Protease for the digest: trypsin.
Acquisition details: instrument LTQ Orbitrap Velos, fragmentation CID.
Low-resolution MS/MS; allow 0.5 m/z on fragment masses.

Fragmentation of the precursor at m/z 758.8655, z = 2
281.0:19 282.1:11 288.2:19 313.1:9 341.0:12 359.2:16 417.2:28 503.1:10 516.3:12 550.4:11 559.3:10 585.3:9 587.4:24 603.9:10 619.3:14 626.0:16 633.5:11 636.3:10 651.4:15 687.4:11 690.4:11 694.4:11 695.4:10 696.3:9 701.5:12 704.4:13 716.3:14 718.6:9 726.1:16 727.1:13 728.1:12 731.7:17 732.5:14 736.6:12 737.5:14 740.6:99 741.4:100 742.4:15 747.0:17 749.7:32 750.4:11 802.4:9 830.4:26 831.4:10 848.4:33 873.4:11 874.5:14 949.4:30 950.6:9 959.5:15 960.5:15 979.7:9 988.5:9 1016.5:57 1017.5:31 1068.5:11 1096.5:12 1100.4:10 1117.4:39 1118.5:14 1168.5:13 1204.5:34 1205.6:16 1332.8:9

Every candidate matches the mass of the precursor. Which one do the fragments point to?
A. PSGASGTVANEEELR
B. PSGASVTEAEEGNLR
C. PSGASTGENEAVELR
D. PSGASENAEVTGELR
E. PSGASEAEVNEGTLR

Answer: C

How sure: very high
Interpreted peaks: y2 (288.2), b4 (313.1), y3 (417.2), y4 (516.3), y10(2+) (559.3), y5 (587.4), b8 (687.4), y6 (716.3), parent-H2O(2+) (749.7), y7 (830.4), y7 isotope (831.4), y8 (959.5), y9 (1016.5), y9 isotope (1017.5), b12 (1100.4), y10 (1117.4), y10 isotope (1118.5), y11 (1204.5), y11 isotope (1205.6)